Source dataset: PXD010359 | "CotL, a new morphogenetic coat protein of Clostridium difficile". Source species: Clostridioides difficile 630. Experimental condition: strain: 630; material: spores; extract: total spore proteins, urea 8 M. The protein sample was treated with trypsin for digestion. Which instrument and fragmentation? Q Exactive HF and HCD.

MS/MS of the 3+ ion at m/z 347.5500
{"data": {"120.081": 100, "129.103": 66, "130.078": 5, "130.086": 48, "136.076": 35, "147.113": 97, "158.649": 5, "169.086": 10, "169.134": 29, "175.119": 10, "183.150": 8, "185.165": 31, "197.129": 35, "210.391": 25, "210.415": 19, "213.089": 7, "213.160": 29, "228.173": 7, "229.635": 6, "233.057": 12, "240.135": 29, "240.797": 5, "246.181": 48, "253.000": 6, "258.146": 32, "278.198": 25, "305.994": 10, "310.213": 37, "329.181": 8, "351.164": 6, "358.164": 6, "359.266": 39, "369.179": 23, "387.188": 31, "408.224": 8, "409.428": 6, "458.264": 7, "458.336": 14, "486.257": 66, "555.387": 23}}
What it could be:
1. KEEVPVLVK (0.99)
Mods: none
Precursor mass error: +0.4 ppm
Bond coverage: 7 of 8
Protein: 4-hydroxyphenylacetate decarboxylase glycyl radical subunit (hpdB, Q18CP5)
Position in protein: 171-179
Fragment matches: 129.10: y1-H2O | 130.09: y1-NH3 | 147.11: y1 | 169.13: internal-VP-CO | 185.17: internal-VL-CO | 197.13: internal-VP | 213.16: internal-VL | 228.17: y2-H2O | 240.14: b2-H2O | 246.18: y2 | 258.15: b2 | 278.20: y5++ | 310.21: internal-PVL | 358.16: internal-EEV | 359.27: y3 | 369.18: b3-H2O | 387.19: b3 | 458.26: a4 | 458.34: y4 | 486.26: b4 | 555.39: y5